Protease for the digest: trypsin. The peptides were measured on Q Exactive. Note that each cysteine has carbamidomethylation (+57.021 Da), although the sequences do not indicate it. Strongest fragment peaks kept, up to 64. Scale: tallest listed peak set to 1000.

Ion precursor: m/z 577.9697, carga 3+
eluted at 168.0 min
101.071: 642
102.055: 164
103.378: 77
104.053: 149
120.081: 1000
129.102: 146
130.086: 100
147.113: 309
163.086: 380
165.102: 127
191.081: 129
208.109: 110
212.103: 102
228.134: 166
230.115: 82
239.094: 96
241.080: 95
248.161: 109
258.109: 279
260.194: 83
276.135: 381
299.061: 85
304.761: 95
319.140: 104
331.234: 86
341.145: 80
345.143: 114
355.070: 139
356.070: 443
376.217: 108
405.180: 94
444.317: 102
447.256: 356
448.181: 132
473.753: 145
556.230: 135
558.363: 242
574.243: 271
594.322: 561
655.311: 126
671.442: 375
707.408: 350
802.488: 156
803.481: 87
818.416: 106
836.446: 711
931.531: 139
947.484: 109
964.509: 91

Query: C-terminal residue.
Lysine, K.

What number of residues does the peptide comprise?
15 residues.

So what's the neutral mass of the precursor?
It is 1730.887 Da, since (m/z − 1.00728) × 3 gives that value.

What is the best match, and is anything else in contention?
TNEQTVQEMLNLAIK
Conf.: secure, 99%

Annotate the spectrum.
147.113 = y1, 260.194 = y2, 331.234 = y3, 444.317 = y4, 558.363 = y5, 671.442 = y6, 802.488 = y7, 931.531 = y8, 345.143 = b3, 574.243 = b5, 129.102 = y1-H2O, 130.086 = y1-NH3, 556.230 = b5-H2O, 655.311 = b6-H2O, 101.071 = imm(Q), 102.055 = imm(E), 104.053 = imm(M)

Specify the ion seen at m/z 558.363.
m/z 558.363 corresponds to y5, i.e. the last 5 residues (NLAIK), charge 1+.

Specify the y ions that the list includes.
y1, y2, y3, y4, y5, y6, y7 and y8.

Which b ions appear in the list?
b3 and b5.

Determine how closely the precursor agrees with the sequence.
Error 0.0 ppm vs. calculated m/z 577.9697.